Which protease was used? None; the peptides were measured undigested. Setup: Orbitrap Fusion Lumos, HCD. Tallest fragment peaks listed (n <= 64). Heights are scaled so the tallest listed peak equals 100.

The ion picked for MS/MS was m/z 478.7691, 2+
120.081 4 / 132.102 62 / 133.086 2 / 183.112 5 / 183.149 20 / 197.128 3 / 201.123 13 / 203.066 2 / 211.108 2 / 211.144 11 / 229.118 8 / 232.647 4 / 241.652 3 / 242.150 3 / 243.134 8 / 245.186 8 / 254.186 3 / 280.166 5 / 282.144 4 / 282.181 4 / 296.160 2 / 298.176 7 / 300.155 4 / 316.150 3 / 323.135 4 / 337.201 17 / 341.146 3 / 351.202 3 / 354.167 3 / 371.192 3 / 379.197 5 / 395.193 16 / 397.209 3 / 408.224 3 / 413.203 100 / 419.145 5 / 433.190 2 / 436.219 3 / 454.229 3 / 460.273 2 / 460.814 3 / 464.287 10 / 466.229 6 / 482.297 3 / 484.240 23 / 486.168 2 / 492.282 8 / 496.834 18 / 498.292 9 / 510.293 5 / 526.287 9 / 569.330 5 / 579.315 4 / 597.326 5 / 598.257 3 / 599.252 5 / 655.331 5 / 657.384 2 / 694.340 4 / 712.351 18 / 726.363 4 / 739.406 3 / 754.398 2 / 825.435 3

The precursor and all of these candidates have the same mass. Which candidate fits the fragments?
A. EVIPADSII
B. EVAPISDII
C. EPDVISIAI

(B)
The b and y ion matches total 6 for A, 10 for B and 3 for C.

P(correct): 99%
What each peak is: 132.102 is y1, 201.123 is a2, 211.108 is b2-H2O, 229.118 is b2, 245.186 is y2, 280.166 is internal PIS-H2O, 282.144 is b3-H2O, 282.181 is internal API, 298.176 is internal PIS, 300.155 is b3, 316.150 is internal ISD, 379.197 is b4-H2O, 397.209 is b4, 413.203 is internal PISD, 482.297 is a5, 492.282 is b5-H2O, 510.293 is b5, 526.287 is internal PISDI, 569.330 is a6, 579.315 is b6-H2O, 597.326 is b6, 657.384 is y6, 694.340 is b7-H2O, 712.351 is b7, 825.435 is b8